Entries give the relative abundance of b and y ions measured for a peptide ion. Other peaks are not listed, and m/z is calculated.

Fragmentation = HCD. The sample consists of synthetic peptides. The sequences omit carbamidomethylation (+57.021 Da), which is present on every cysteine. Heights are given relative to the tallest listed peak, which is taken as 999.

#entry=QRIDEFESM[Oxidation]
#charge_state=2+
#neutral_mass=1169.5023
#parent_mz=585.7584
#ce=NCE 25
Peak m/z|height|annotation
166.053|613|y1+
253.085|880|y2+
285.167|41|b2+
382.128|65|y3+
395.198|13|b6++
398.251|24|b3+
459.719|41|b7++
503.235|31|b8++
513.278|80|b4+
529.196|58|y4+
642.321|226|b5+
658.239|8|y5+
789.389|321|b6+
886.350|10|y7+
918.432|999|b7+
1005.464|439|b8+
1042.451|8|y8+

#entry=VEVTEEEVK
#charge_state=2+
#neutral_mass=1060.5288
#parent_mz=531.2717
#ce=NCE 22
Peak m/z|height|annotation
147.113|43|y1+
229.118|999|b2+
246.181|40|y2+
328.187|161|b3+
367.682|18|y6++
375.224|17|y3+
417.216|87|y7++
429.234|34|b4+
481.737|39|y8++
504.266|47|y4+
558.277|9|b5+
633.309|100|y5+
687.320|59|b6+
734.357|393|y6+
816.362|22|b7+
833.425|868|y7+
915.431|14|b8+
962.468|121|y8+

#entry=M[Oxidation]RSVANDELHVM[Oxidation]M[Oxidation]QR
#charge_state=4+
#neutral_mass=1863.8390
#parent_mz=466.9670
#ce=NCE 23
Peak m/z|height|annotation
175.119|16|y1+
245.626|94|b4++
281.144|124|b5++
303.178|30|y2+
304.144|13|b2+
338.166|38|b6++
391.176|90|b3+
395.679|78|b7++
397.515|12|y9+++
417.191|123|y6++
435.529|70|y10+++
450.213|13|y3+
459.208|64|y11+++
473.733|331|y7++
490.244|918|b4+
538.255|234|y8++
561.281|360|b5+
573.275|16|y14+++
595.768|734|y9++
597.248|64|y4+
652.790|999|y10++
675.324|33|b6+
688.308|271|y11++
696.317|60|y5+
790.351|10|b7+
833.376|41|y6+
946.460|11|y7+

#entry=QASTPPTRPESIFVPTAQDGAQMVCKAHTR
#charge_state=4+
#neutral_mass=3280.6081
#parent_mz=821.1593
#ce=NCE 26
Peak m/z|height|annotation
175.119|37|y1+
200.103|153|b2+
287.135|30|b3+
388.183|49|b4+
590.951|393|y16+++
623.973|53|y17+++
629.811|106|y11++
633.328|34|b12++
687.324|63|y12++
706.862|60|b13++
751.354|48|y13++
772.388|85|y6+
786.872|107|y14++
815.067|90|y22+++
837.396|116|y15++
885.922|999|y16++
933.134|43|y25+++
933.458|136|b26+++
935.457|71|y17++
965.485|539|y26+++
999.167|84|y27+++
1002.497|45|y8+
1008.991|49|y18++
1028.178|371|y28+++
1051.857|64|y29+++

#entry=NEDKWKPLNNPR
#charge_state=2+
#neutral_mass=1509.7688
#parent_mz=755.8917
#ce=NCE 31
Peak m/z|height|annotation
175.119|36|y1+
244.093|152|b2+
272.172|84|y2+
359.120|132|b3+
386.215|22|y3+
487.215|106|b4+
500.258|27|y4+
576.835|134|y9++
613.342|27|y5+
634.349|106|y10++
673.294|231|b5+
698.870|32|y11++
710.394|999|y6+
801.389|90|b6+
838.489|427|y7+
1024.569|339|y8+
1152.664|31|y9+
1239.612|18|b10+
1267.691|22|y10+

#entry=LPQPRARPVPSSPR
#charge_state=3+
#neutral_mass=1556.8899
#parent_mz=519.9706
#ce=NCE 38
Peak m/z|height|annotation
175.119|911|y1+
211.144|145|b2+
272.148|97|y5++
272.172|155|y2+
410.251|383|b7++
483.778|125|y9++
508.312|77|b9++
543.289|999|y5+
610.355|280|y11++
642.357|117|y6+
643.870|352|b12++
674.384|129|y12++
739.410|646|y7+

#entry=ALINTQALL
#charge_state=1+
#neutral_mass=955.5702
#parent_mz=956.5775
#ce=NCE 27
Peak m/z|height|annotation
185.128|45|b2+
298.213|63|b3+
412.255|108|b4+
444.282|86|y4+
513.303|222|b5+
545.329|104|y5+
641.362|432|b6+
659.372|80|y6+
712.399|999|b7+
772.456|39|y7+
825.483|467|b8+